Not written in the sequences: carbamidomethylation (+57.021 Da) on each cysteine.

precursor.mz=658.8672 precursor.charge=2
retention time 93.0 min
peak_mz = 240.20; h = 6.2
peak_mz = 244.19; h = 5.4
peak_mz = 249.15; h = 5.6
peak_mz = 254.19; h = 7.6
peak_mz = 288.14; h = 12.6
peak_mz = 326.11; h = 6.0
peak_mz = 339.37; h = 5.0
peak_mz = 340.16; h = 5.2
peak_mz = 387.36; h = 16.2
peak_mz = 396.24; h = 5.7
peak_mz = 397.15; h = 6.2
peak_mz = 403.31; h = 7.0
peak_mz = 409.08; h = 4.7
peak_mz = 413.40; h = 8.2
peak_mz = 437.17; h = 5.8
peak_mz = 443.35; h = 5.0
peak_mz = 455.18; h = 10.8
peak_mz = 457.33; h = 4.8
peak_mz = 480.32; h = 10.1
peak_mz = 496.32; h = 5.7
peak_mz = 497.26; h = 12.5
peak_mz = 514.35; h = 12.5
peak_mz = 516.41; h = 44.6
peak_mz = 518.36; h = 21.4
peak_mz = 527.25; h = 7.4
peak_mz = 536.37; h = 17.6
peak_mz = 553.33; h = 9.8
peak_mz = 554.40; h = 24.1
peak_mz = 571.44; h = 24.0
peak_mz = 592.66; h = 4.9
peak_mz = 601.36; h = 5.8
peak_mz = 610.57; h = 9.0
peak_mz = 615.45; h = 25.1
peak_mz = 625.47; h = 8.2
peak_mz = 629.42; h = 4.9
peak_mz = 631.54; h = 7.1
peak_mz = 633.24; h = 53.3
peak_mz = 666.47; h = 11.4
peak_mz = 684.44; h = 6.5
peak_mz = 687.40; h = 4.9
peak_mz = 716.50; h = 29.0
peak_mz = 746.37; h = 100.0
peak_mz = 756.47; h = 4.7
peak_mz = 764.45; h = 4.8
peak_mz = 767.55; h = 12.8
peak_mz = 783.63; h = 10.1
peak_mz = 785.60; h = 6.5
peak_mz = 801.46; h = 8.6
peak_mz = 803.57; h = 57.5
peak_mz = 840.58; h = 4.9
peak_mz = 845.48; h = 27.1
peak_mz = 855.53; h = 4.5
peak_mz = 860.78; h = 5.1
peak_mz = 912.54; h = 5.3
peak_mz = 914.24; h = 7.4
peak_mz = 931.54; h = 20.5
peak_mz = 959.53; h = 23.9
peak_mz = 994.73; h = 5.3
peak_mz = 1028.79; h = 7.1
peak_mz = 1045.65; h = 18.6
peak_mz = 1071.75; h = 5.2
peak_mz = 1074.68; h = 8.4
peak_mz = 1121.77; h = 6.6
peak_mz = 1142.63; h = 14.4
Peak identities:
m/z 244.19: a3
m/z 254.19: b3-H2O
m/z 288.14: y2
m/z 387.36: y3
m/z 496.32: b5-H2O
m/z 497.26: b5-NH3
m/z 514.35: b5
m/z 516.41: y4
m/z 601.36: b6
m/z 615.45: y5
m/z 684.44: b7-H2O
m/z 716.50: y6
m/z 785.60: y7-H2O
m/z 801.46: b8
m/z 803.57: y7
m/z 912.54: b9-H2O
m/z 931.54: y8
m/z 1045.65: y9
m/z 1142.63: b11
Peptide: ASLNQSTVEVLR
How sure: 0.99
Other possibilities: nothing close
Formula: C55H97N17O20; Calculated monoisotopic mass: 1315.7096 Da; Precursor mass error: +7.8 ppm; Matched intensity: 37%; Bonds covered: 9 of 11; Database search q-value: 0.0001; Order not shown by the fragments: A1-L3

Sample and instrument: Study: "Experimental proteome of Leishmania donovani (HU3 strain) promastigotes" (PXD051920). Sampled organism(s): Leishmania donovani. Recorded for this sample: strain: HU3; material: promastigote cells; time: mid-logarithmic growth phase; medium: RPMI with 10% fetal bovine serum and hemin. The peptides come from proteins digested with trypsin. Tandem mass spectra were obtained on LTQ Orbitrap Velos. Expect fragment mass errors of up to 0.5 m/z.